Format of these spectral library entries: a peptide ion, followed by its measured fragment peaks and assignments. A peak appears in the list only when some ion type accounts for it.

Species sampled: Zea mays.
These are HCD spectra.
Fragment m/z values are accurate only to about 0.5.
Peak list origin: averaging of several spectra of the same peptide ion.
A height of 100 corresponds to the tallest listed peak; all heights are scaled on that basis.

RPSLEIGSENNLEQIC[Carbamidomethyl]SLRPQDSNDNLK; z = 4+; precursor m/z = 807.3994
147.16	13	y1
254.28	9	b2
374.25	16	y3
454.30	13	b4
542.40	12	b10^2
583.43	33	b5
599.58	35	b11^2
655.99	23	b12^2
678.49	9	b6-H2O
690.45	19	y6
696.47	26	b6
697.46	10	b6 iso1
753.51	21	b7
774.16	79	y13^2
822.56	11	b8-H2O
830.69	57	y14^2
894.74	63	y15^2
959.25	100	y16^2
969.57	28	b9
970.66	17	b9 iso1
1015.70	29	y17^2
1030.56	14	y9
1031.58	10	y9 iso1
1072.75	12	y18^2
1083.65	16	b10
1084.64	11	b10 iso1
1129.83	12	y19^2
1180.68	11	b11-NH3
1197.65	25	b11
1198.63	15	b11 iso1
Confidence: 0.99

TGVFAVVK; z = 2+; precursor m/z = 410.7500
120.06	90	immonium F
129.13	89	y1-H2O
131.08	62	a2
141.05	9	b2-H2O
147.09	83	y1
159.00	100	b2
228.15	22	y2-H2O
240.08	13	b3-H2O
246.09	89	y2
258.05	22	b3
345.17	44	y3
416.17	37	y4
458.20	8	b5-H2O
557.24	9	b6-H2O
563.30	98	y5
564.36	35	y5 iso1
662.36	32	y6
663.31	12	y6 iso1
719.38	43	y7
720.31	18	y7 iso1
Confidence: 0.99

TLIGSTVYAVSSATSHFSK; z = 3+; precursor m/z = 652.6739
136.02	11	immonium Y
147.13	4	y1
187.19	100	a2
215.17	32	b2
234.23	4	y2
381.32	7	y3
476.41	4	y9^2
518.37	7	y4
561.58	33	y11^2
605.44	8	y5
683.68	8	y13-H2O^2
706.51	13	y6
707.46	4	y6 iso1
777.53	9	y7
815.03	5	y16^2
864.51	13	y8
865.51	5	y8 iso1
871.68	7	y17^2
951.55	40	y9
952.54	14	y9 iso1
1050.60	21	y10
1051.60	11	y10 iso1
1121.68	26	y11
1122.63	13	y11 iso1
1284.68	31	y12
1285.67	15	y12 iso1
Confidence: 0.99